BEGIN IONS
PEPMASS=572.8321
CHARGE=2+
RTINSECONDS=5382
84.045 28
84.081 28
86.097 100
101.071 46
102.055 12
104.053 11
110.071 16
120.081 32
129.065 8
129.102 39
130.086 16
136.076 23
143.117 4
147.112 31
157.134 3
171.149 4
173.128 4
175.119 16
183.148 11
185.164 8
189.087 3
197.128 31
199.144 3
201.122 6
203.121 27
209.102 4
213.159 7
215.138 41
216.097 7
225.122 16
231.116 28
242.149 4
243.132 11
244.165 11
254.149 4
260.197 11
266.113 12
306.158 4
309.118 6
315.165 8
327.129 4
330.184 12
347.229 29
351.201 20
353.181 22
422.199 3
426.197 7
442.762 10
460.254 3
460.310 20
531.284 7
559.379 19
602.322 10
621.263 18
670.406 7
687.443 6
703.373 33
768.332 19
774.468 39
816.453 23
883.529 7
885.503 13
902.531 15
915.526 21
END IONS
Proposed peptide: ELQSQVLSLK (99%)
Mods: none
Formula: C50H89N13O17
Theoretical neutral mass: 1143.6499 Da
Precursor mass error: -0.3 ppm
Explained intensity: 54%
Backbone bonds with an ion: 8 of 9
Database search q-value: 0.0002
Taxon: Saccharomyces cerevisiae
Precursor neutral mass: 1143.650 Da
Ions assigned:
147.112 → y1
260.197 → y2
347.229 → y3
460.310 → y4
559.379 → y5
687.443 → y6
774.468 → y7
902.531 → y8
243.132 → b2
129.102 → y1-H2O
130.086 → y1-NH3
670.406 → y6-NH3
885.503 → y8-NH3
442.762 → y8-H2O(2+)
225.122 → b2-H2O
353.181 → b3-H2O
102.055 → a1
215.138 → a2
315.165 → internal-SQV
84.045 → imm E-H2O
84.081 → imm K-NH3
86.097 → imm L/I
101.071 → imm Q

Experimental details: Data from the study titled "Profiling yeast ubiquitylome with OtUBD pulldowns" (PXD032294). Sample origin: Saccharomyces cerevisiae. Conditions of this sample: material: whole cell lysate, affinity pulldown eluate; medium: YPD; time: mid-exponential phase. Proteins were proteolysed with trypsin. Data were collected on Q Exactive.